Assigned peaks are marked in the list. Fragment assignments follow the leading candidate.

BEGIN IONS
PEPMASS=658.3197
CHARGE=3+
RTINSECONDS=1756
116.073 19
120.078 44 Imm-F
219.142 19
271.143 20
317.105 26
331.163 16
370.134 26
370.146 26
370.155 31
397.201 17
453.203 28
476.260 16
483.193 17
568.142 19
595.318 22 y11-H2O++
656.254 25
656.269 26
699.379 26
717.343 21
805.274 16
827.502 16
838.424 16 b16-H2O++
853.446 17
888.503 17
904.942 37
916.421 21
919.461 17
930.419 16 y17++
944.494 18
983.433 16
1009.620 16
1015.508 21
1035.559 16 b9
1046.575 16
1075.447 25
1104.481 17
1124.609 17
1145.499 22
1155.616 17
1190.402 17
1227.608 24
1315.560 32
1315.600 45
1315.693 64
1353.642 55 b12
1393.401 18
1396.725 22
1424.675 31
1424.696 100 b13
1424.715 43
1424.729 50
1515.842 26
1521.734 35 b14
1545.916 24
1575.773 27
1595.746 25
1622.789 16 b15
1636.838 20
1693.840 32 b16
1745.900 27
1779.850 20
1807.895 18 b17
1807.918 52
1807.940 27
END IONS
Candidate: IDDHDAVLRFNGAPTANF - fairly confident
Theoretical neutral mass: 1971.9439 Da; Share of listed intensity explained: 22%; Bond coverage: 8 of 17; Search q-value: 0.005; Observed mass: 1971.937 Da

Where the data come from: Sample species: Homo sapiens. Sample conditions: run type: fraction series; strain: IHW09100; material: HLA-homozygous B lymphoblastoid cells; medium: RPMI with 15% fetal bovine serum and sodium pyruvate; extract: HLA-DQ-bound peptides (SPVL3 antibody affinity eluate); fraction: RP-HPLC fraction 22. Sample preparation did not include digestion with a protease. Spectra from TripleTOF 5600.